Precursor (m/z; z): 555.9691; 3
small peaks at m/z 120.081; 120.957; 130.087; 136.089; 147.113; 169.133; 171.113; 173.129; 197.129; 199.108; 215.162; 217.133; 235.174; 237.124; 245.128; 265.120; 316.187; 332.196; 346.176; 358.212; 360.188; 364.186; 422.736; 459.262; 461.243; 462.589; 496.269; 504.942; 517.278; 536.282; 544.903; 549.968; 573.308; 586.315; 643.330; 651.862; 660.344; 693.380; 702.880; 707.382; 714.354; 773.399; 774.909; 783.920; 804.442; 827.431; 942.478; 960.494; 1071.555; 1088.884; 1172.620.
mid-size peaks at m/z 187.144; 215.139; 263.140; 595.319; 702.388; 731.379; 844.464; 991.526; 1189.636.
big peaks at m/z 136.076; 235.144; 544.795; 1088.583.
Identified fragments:
147.113 → y_1
660.344 → y_5
731.379 → y_6
844.464 → y_7
422.736 → y_7^2
991.526 → y_8
496.269 → y_8^2
1088.583 → y_9
544.795 → y_9^2
1189.636 → y_10
595.319 → y_10^2
651.862 → y_11^2
702.388 → y_12^2
783.920 → y_13^2
263.140 → b_2
364.186 → b_3
130.087 → y_1-NH3
714.354 → y_6-NH3
827.431 → y_7-NH3
1071.555 → y_9-NH3
536.282 → y_9-NH3^2
586.315 → y_10-H2O^2
693.380 → y_12-H2O^2
774.909 → y_13-H2O^2
245.128 → b_2-H2O
346.176 → b_3-H2O
459.262 → b_4-H2O
235.144 → a_2
549.968 → prec-H2O^3
171.113 → internal TP-CO
187.144 → internal TL-CO
197.129 → internal TL-H2O
199.108 → internal TP
215.139 → internal TL
237.124 → internal YT-CO
265.120 → internal YT
316.187 → internal TLT
332.196 → internal FLA
358.212 → internal PFL
120.081 → imm(F)
136.076 → imm(Y)
Best match: VYTLTPFLANNREK (confident)
Formula: C76H120N20O22; Calculated monoisotopic mass: 1664.8886 Da; Mass error: -1.9 ppm; Explained intensity: 88%; Bond coverage: 10 of 13; Observed mass: 1664.885 Da; Stretches of unproven order: N10-E13

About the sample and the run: Species listed for the study: Homo sapiens and Mus musculus. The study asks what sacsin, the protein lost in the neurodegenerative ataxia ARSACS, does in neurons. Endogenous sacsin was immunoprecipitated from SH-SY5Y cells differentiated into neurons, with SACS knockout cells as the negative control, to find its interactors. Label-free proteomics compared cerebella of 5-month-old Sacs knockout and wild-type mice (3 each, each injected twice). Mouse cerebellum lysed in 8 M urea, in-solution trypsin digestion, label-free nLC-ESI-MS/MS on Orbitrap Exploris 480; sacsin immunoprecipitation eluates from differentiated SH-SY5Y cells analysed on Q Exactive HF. The sample: strain: C57BL/6; material: cerebellum; genotype: Sacs knockout; extract: whole tissue lysate (8 M urea); method: Orbitrap Exploris 480. The proteins had been digested by trypsin. Ions fragmented via HCD.